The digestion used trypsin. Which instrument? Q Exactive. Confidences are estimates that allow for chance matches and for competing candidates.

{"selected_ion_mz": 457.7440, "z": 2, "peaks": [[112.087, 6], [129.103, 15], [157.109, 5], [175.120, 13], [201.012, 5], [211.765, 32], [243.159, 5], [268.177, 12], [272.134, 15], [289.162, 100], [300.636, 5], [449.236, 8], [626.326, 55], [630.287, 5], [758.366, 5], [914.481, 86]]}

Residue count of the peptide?
Number of residues: 7.

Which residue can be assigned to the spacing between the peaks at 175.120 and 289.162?
The spacing comes out at 114.042. That corresponds to asparagine (N), residue mass 114.043.

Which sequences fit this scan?
- RKPEDNR (99%)

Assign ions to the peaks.
289.16 is y2 | 914.48 is precursor | 626.33 is b5 | 272.13 is y2-17 | 175.12 is y1 | 268.18 is b2-17 | 449.24 is precursor-17^2 | 112.09 is imm. R-17 | 157.11 is y1-18 | 630.29 is y5

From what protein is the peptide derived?
Uncharacterized HTH-type transcriptional regulator YdgJ (ydgJ, P96708), residues 102 to 108.

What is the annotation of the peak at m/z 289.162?
At m/z 289.162 the ion is y2, which denotes the last 2 residues (NR), charge 1+.